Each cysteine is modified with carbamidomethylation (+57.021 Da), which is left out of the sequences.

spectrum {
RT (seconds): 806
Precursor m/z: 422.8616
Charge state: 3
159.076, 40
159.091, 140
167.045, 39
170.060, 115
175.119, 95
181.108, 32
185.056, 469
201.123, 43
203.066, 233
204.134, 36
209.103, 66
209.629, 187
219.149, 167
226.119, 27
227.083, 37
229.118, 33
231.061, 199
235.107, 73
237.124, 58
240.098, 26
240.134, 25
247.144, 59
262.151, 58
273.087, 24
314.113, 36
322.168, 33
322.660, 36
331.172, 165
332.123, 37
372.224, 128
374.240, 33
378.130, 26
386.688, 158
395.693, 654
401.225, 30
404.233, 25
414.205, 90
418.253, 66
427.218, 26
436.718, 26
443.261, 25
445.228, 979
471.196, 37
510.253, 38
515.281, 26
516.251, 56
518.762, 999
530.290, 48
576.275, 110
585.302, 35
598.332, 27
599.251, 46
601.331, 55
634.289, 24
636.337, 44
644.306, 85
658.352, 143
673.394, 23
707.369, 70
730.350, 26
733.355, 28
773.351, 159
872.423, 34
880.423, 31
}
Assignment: DDFVEQDRSR
Probability: 0.99
Competing matches: none
Mods: none; Theoretical neutral mass: 1265.5636 Da; Mass error: -0.5 ppm; Residues the ladder does not order: Q6-D7
Marked peaks:
518.762: y8++
445.228: y7++
395.693: y6++
203.066: a2
231.061: b2
209.629: y3++
219.149: int(FV-CO)
331.172: y5++
773.351: y6-NH3
386.688: y6-H2O++
576.275: y9++
175.119: y1
644.306: y5-NH3
418.253: y3
247.144: int(FV)
262.151: y2
516.251: y4-NH3
201.123: int(VE-CO)
510.253: y8-NH3++
322.660: y5-NH3++
872.423: y7-NH3
229.118: int(VE)
322.168: y5-H2O++
401.225: y3-NH3
378.130: b3
436.718: y7-NH3++

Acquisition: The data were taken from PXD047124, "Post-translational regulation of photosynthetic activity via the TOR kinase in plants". Source organism: Nicotiana benthamiana. Sample conditions: material: leaf. The enzyme used for digestion was trypsin. Instrument and fragmentation method: Q Exactive, HCD.